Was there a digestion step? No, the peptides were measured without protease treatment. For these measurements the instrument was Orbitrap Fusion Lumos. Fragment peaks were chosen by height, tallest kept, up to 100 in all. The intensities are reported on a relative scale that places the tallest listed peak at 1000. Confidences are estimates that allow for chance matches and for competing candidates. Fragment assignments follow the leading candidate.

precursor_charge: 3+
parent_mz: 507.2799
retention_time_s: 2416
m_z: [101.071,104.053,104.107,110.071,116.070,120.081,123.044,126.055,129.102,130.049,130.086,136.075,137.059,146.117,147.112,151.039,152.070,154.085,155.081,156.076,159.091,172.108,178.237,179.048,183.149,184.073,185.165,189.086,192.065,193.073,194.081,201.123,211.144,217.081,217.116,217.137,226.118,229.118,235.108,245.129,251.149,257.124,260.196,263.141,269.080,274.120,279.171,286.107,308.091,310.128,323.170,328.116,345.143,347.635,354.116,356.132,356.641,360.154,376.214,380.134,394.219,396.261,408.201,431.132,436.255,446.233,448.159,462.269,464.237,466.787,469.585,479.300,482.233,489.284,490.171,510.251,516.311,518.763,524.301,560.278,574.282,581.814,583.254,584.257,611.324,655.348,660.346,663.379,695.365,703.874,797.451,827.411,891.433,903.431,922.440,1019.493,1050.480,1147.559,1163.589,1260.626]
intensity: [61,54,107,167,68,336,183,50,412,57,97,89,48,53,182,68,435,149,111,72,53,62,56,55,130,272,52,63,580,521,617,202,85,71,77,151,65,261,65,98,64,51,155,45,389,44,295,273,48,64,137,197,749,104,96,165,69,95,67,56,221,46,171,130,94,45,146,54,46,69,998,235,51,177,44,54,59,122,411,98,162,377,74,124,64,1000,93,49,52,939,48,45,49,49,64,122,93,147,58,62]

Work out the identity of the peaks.
147.112 y1 +K, 260.196 y2 +L, 516.311 y5 +GAQ, 663.379 y6 +F, 466.787 y8(2+) +RL, 524.301 y9(2+) +D, 581.814 y10(2+) +D, 655.348 y11(2+) +F, 703.874 y12(2+) +P, 469.585 y12(3+), 211.144 b2 +IP, 1260.626 b11, 129.102 y1-H2O, 130.086 y1-NH3, 695.365 y12-NH3(2+), 183.149 a2, 257.124 internal GAQ, 360.154 internal PFD, 101.071 immonium Q, 120.081 immonium F

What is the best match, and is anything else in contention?
1. IPFDDRLFGAQLK, 0.99